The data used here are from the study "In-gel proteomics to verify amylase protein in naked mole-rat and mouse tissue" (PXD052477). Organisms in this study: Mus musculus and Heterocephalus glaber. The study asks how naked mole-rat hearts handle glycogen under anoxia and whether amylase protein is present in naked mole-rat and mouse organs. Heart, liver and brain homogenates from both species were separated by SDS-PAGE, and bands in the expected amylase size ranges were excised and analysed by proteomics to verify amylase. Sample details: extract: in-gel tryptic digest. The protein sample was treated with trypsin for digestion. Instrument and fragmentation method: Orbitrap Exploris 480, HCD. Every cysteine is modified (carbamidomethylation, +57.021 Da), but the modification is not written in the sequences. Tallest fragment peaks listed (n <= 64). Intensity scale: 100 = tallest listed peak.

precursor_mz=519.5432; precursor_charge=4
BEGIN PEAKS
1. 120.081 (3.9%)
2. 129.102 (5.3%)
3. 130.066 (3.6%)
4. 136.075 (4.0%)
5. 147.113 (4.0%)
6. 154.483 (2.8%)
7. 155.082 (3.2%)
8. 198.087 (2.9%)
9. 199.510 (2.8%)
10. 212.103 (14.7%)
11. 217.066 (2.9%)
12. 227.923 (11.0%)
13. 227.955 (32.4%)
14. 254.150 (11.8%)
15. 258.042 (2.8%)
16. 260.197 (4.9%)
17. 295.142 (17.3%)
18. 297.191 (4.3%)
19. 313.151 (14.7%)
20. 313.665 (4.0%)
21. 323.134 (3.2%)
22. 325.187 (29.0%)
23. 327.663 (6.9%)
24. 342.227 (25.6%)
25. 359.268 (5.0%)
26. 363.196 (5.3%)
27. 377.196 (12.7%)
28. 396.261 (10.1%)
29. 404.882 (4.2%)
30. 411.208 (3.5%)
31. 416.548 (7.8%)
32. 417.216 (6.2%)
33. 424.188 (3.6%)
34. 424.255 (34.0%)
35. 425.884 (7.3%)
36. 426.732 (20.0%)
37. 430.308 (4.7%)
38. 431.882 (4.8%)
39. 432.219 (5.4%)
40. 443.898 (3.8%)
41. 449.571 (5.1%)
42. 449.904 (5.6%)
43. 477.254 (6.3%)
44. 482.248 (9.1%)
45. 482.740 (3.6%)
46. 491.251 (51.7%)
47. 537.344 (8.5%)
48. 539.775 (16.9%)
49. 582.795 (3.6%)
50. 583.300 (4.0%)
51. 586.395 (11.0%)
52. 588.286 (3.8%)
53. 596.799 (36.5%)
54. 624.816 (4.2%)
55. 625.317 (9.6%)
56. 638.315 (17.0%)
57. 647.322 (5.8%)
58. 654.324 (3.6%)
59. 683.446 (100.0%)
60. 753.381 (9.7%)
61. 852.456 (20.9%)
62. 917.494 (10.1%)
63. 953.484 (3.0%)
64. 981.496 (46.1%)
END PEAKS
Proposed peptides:
1. M(ox)NHRVVVEPNTVPGVAVIK | good
Mods: oxidation on M1 | Molecular formula: C91H155N27O26S | Error: +3.8 ppm | Explained intensity: 77% | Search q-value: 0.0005 | From protein: Enoyl-CoA delta isomerase 1, mitochondrial (Eci1, A0AAX6QI10) | Residues: 33-51 | Termini: one end was not made by the enzyme | Order not shown by the fragments: M1-V5, G14-V15
Labelled peaks:
BEGIN PEAKS
1. 120.081 (3.9%) = unassigned
2. 129.102 (5.3%) = y1-H2O
3. 130.066 (3.6%) = unassigned
4. 136.075 (4.0%) = unassigned
5. 147.113 (4.0%) = y1
6. 154.483 (2.8%) = unassigned
7. 155.082 (3.2%) = int PG
8. 198.087 (2.9%) = b2-CH4SO
9. 199.510 (2.8%) = unassigned
10. 212.103 (14.7%) = int PN
11. 217.066 (2.9%) = unassigned
12. 227.923 (11.0%) = unassigned
13. 227.955 (32.4%) = unassigned
14. 254.150 (11.8%) = int VPG
15. 258.042 (2.8%) = unassigned
16. 260.197 (4.9%) = y2
17. 295.142 (17.3%) = int PNT-H2O
18. 297.191 (4.3%) = unassigned
19. 313.151 (14.7%) = int PNT
20. 313.665 (4.0%) = unassigned
21. 323.134 (3.2%) = unassigned
22. 325.187 (29.0%) = int PGVA
23. 327.663 (6.9%) = b5^2
24. 342.227 (25.6%) = y7^2
25. 359.268 (5.0%) = y3
26. 363.196 (5.3%) = unassigned
27. 377.196 (12.7%) = b6^2
28. 396.261 (10.1%) = unassigned
29. 404.882 (4.2%) = unassigned
30. 411.208 (3.5%) = unassigned
31. 416.548 (7.8%) = unassigned
32. 417.216 (6.2%) = unassigned
33. 424.188 (3.6%) = unassigned
34. 424.255 (34.0%) = int PGVAV
35. 425.884 (7.3%) = unassigned
36. 426.732 (20.0%) = b7^2
37. 430.308 (4.7%) = y4
38. 431.882 (4.8%) = b11^3
39. 432.219 (5.4%) = b11^3+i
40. 443.898 (3.8%) = unassigned
41. 449.571 (5.1%) = unassigned
42. 449.904 (5.6%) = unassigned
43. 477.254 (6.3%) = unassigned
44. 482.248 (9.1%) = b8-H2O^2
45. 482.740 (3.6%) = b8-NH3^2
46. 491.251 (51.7%) = b8^2
47. 537.344 (8.5%) = int PGVAVI
48. 539.775 (16.9%) = b9^2
49. 582.795 (3.6%) = unassigned
50. 583.300 (4.0%) = unassigned
51. 586.395 (11.0%) = y6
52. 588.286 (3.8%) = b10-NH3^2
53. 596.799 (36.5%) = b10^2
54. 624.816 (4.2%) = unassigned
55. 625.317 (9.6%) = unassigned
56. 638.315 (17.0%) = b11-H2O^2
57. 647.322 (5.8%) = b11^2
58. 654.324 (3.6%) = b5
59. 683.446 (100.0%) = y7
60. 753.381 (9.7%) = b6
61. 852.456 (20.9%) = b7
62. 917.494 (10.1%) = b8-CH4SO
63. 953.484 (3.0%) = unassigned
64. 981.496 (46.1%) = b8
END PEAKS